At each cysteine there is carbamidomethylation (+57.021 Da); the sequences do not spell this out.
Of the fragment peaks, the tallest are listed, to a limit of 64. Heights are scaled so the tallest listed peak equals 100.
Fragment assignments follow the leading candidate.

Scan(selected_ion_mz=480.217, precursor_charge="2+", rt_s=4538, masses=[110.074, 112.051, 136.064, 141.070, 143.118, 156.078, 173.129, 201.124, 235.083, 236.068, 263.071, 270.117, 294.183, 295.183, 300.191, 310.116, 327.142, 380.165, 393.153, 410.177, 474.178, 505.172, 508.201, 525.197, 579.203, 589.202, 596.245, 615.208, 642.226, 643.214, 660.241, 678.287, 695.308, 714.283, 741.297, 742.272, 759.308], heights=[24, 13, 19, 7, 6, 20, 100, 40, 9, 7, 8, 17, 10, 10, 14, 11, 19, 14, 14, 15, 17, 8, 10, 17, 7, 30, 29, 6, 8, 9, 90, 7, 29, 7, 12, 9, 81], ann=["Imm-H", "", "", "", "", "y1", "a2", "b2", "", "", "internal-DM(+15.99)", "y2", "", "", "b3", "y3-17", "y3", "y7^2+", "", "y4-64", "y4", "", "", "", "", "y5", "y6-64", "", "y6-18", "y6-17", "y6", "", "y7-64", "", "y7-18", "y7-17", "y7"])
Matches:
- SLVADM(+15.99)GNH - 0.99
Mods: oxidation on M6
Molecular formula: C38H62N12O15S
Intensity explained: 79%
Cleavages seen: 7 of 8
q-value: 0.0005
Observed mass: 958.419 Da
Peptide ends: one end was not made by the enzyme
Order not shown by the fragments: S1-L2

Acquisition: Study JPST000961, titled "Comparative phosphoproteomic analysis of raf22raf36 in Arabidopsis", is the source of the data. The sample was obtained from Arabidopsis thaliana. The protein sample was treated with trypsin for digestion. Mass spectrometer: TripleTOF 5600.